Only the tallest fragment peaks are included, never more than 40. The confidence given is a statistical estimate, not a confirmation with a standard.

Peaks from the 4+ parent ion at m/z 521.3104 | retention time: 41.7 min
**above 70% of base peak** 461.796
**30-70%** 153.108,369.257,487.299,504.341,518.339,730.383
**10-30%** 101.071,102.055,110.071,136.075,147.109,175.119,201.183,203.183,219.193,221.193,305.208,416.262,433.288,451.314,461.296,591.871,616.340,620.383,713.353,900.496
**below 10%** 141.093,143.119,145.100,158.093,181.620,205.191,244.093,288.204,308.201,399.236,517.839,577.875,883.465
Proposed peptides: {"(itraq8)-K(itraq8)QGLFGLNEAQLR": "99%"}
Formula: C79[13C]14H156N26[15N]2O25
Calculated monoisotopic mass: 2081.2207 Da
Explained intensity: 58%
Backbone bonds with an ion: 12 of 12
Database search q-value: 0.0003
Order taken from the database: none
Ion assignments: imm(Q) 101.07, imm(E) 102.06, y1-NH3 158.09, y1 175.12, internal-NE 244.09, y2 288.20, b1 2+ 369.26, y3-NH3 399.24, y3 416.26, b2 2+ 433.29, b3 2+ 461.80, y4 487.30, b4 2+ 518.34, b5 2+ 591.87, y5 616.34, b6 2+ 620.38, y6-NH3 713.35, y6 730.38, y8-NH3 883.47, y8 900.50

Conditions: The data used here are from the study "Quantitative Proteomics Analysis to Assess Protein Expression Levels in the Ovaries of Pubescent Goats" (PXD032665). The origin of the sample is Capra hircus. Conditions of this sample: strain: Anhui white goat; material: ovary; itraq mix: prepubertal and pubertal ovaries. Protein digestion was performed with trypsin. MS/MS acquired on Q Exactive HF.